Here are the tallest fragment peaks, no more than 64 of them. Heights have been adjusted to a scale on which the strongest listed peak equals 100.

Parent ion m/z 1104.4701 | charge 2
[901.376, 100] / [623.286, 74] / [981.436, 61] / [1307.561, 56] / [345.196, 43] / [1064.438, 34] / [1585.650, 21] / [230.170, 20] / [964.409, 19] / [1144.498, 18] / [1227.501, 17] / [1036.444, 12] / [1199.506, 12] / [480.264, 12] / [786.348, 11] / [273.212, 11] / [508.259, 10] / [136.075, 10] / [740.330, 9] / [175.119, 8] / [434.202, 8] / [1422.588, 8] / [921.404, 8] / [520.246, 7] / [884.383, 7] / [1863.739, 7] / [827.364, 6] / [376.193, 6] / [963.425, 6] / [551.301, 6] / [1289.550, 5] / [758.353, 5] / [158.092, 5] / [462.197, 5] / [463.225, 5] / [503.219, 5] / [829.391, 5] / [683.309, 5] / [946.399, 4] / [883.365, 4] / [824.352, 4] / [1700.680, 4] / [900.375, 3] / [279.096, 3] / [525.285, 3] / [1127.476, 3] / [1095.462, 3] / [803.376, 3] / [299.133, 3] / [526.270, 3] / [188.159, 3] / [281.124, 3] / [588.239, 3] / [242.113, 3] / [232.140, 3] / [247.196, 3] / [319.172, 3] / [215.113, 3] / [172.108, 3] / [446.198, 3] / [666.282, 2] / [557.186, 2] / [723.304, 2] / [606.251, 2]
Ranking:
1. (tmt)-DYDYDYYPGSGYGSGSGR: confident
Mods: a TMT 6/10/11-plex tag on the N-terminus; Calculated monoisotopic mass: 2206.9282 Da; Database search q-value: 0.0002; Species: Drosophila melanogaster; Observed mass: 2206.926 Da; Residues whose order the peaks leave open: none
Ion assignments:
* 175.119 = y1
* 232.140 = y2
* 319.172 = y3
* 376.193 = y4
* 463.225 = y5
* 520.246 = y6
* 683.309 = y7
* 740.330 = y8
* 827.364 = y9
* 884.383 = y10
* 981.436 = y11
* 1144.498 = y12
* 1307.561 = y13
* 1422.588 = y14
* 1585.650 = y15
* 1700.680 = y16
* 1863.739 = y17
* 345.196 = b1
* 508.259 = b2
* 623.286 = b3
* 786.348 = b4
* 901.376 = b5
* 1064.438 = b6
* 1227.501 = b7
* 158.092 = y1-NH3
* 215.113 = y2-NH3
* 446.198 = y5-NH3
* 503.219 = y6-NH3
* 666.282 = y7-NH3
* 723.304 = y8-NH3
* 963.425 = y11-H2O
* 964.409 = y11-NH3
* 1127.476 = y12-NH3
* 1289.550 = y13-H2O
* 883.365 = b5-H2O
* 480.264 = a2
* 758.353 = a4
* 1036.444 = a6
* 1199.506 = a7
* 1095.462 = p-H2O²⁺
* 242.113 = internal PGS
* 279.096 = internal YD
* 299.133 = internal PGSG
* 462.197 = internal PGSGY
* 557.186 = internal YDYD
* 136.075 = imm. Y
* 230.170 = intact tag

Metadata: Species of origin: Drosophila melanogaster. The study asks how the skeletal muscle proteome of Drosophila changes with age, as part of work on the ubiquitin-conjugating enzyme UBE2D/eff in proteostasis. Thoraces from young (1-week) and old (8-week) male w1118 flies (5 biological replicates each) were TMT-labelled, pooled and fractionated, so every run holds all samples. Conditions of this sample: run type: fraction series; strain: w1118; material: thorax (skeletal muscle), male; mixed conditions: age 1 week and 8 weeks; fraction: 1. Protein cleavage by trypsin. The measurements used Orbitrap Fusion as the mass spectrometer and HCD for fragmentation.